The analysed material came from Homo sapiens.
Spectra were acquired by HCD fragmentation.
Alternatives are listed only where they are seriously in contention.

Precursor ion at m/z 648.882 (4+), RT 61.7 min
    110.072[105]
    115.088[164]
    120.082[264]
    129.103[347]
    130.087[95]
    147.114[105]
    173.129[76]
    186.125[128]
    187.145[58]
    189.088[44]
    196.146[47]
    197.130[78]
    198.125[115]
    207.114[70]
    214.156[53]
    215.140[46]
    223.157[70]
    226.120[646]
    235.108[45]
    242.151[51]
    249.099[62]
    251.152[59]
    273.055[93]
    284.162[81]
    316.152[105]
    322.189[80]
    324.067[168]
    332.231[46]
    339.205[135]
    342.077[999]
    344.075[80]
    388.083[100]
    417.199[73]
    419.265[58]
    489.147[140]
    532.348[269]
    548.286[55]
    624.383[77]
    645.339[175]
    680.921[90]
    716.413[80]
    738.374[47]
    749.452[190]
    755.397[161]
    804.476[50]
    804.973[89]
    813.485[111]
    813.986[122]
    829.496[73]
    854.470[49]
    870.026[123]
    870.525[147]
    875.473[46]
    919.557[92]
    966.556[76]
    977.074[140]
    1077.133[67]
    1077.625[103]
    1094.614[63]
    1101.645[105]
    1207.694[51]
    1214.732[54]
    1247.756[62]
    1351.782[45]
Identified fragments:
y1 147.114
y3 332.231
y4 419.265
y5 532.348
y11 1247.756
y11(2+) 624.383
y12(2+) 680.921
y13(2+) 749.452
y14(2+) 813.485
y15(2+) 870.026
y16(2+) 919.557
y17(2+) 977.074
y19(2+) 1077.133
b2 226.120
b3 339.205
b7 755.397
b8 854.470
y1-H2O 129.103
y1-NH3 130.087
y14-H2O(2+) 804.476
y14-NH3(2+) 804.973
b7-NH3 738.374
a2 198.125
internal-GK 186.125
internal-IT-CO 187.145
internal-TS 189.088
internal-IT-H2O 197.130
internal-QI-CO 214.156
internal-IT 215.140
internal-HI-CO 223.157
internal-QI 242.151
internal-HI 251.152
internal-SLD 316.152
internal-TSLD 417.199
immonium H 110.072
immonium F 120.082
y14(2+) M+1 813.986
y15(2+) M+1 870.525
y19(2+) M+1 1077.625
Potential peptides:
1. PQITSLDVLQHILIRAFDLSGKK (very strong)
Mods: none
Molecular formula: C118H198N32O33
Calculated mass: 2591.4799 Da
Cleavages seen: 14 of 22